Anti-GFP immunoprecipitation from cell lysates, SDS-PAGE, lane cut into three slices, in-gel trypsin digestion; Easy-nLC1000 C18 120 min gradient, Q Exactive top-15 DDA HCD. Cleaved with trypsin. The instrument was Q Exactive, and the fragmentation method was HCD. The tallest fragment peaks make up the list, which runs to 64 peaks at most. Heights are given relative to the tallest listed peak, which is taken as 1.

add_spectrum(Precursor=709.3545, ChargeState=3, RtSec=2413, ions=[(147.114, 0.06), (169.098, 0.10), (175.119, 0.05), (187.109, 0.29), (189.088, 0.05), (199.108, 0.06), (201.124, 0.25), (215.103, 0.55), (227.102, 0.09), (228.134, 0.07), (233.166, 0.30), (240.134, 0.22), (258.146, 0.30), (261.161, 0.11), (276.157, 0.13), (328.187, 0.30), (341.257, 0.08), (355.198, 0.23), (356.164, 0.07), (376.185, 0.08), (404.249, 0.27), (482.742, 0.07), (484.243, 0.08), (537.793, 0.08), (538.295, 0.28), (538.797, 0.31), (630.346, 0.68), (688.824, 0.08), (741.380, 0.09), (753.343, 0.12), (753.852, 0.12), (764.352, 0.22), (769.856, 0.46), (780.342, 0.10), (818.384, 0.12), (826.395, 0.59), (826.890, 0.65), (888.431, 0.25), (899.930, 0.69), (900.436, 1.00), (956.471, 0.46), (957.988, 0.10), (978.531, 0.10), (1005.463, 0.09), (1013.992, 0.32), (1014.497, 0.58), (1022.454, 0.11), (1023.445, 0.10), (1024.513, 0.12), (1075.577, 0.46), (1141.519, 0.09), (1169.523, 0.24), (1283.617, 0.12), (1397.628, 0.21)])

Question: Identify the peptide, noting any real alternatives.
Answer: VDLFIYRDTDEEPEKEK (confident)

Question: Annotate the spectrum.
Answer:
- y14^2+i, 900.436
- y14^2, 899.930
- y5, 630.346
- y13^2+i, 826.890
- y13^2, 826.395
- y16^2+i, 1014.497
- b2, 215.103
- y12^2, 769.856
- y15^2, 956.471
- y16^2, 1013.992
- b3, 328.187
- y2-18, 258.146
- LF-28 internal, 233.166
- a2, 187.109
- y3, 404.249
- y7, 888.431
- PEK internal, 355.198
- y2, 276.157
- LF internal, 261.161
- EP internal, 227.102
- y16-17^2, 1005.463
- y6-18, 741.380
- DLF internal, 376.185
- EPEK internal, 484.243
- EP-28 internal, 199.108
- y1, 147.114